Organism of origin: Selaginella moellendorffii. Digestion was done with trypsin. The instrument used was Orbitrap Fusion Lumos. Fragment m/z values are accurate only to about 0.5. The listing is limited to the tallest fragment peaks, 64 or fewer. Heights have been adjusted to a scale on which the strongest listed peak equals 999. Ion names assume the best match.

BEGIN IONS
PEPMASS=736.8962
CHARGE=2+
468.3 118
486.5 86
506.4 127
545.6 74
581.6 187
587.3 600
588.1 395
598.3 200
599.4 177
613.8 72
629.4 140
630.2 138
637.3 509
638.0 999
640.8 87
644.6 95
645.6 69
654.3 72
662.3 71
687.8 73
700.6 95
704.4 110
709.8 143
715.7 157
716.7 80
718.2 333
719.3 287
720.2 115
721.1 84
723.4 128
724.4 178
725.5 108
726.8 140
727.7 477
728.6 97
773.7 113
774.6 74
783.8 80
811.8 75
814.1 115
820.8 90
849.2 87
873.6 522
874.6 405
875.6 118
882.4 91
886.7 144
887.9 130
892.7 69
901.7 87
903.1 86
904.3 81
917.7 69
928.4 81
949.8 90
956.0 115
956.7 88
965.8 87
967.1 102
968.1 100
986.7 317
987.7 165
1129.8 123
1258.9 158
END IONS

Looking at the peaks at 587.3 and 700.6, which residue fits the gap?
The residue matching the gap of 113.3 is leucine or isoleucine (L/I), residue mass 113.1.

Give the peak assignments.
545.6: y5; 644.6: y6 +V; 773.7: y7 +E; 886.7: y8 +L; 1129.8: y10 +NE; 1258.9: y11 +E; 587.3: b5; 700.6: b6 +L; 727.7: prec-H2O++

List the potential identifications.
TLENELEVIDGLK
Probability correct: 98%